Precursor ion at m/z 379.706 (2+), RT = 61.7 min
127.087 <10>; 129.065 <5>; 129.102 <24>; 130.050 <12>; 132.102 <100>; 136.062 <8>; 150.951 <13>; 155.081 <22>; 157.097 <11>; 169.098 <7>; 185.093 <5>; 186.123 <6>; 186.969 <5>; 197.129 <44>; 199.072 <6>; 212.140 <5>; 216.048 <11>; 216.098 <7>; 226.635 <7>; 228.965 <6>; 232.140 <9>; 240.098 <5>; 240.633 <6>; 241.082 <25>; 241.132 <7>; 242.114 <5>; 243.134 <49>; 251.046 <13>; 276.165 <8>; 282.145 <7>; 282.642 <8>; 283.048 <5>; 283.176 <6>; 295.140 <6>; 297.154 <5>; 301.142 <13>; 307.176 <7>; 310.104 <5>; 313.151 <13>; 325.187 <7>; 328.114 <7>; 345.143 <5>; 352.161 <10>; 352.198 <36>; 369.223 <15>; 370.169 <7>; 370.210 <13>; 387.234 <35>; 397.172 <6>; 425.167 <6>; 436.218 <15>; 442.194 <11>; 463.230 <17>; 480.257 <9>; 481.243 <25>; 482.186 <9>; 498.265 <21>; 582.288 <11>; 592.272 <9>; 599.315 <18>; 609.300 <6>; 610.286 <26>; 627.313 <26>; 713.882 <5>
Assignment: KGPSQEL
ID confidence: 0.95
PTMs: none
Molecular formula: C32H55N9O12
Theoretical neutral mass: 757.3970 Da
Explained intensity: 46%
Bonds covered: 5 of 6
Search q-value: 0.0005
Neutral mass: 757.397 Da
Peptide ends: one end was not made by the enzyme
Fragment annotation:
132.102 y1
169.098 b2-NH3
186.123 b2
240.633 b5-H2O²⁺
242.114 int. GPS
243.134 y2-H2O
283.176 b3
295.140 int. PSQ-H2O
313.151 int. PSQ
345.143 int. SQE
352.198 b4-H2O
370.169 int. GPSQ
370.210 b4
442.194 int. PSQE
480.257 b5-H2O
481.243 b5-NH3
498.265 b5
599.315 a6
609.300 b6-H2O
610.286 b6-NH3
627.313 b6

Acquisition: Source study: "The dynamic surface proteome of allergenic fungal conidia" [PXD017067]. Sample details: strain: CEA10; material: resting conidia. Protease for the digest: trypsin. The experiment used Q Exactive as its mass spectrometer.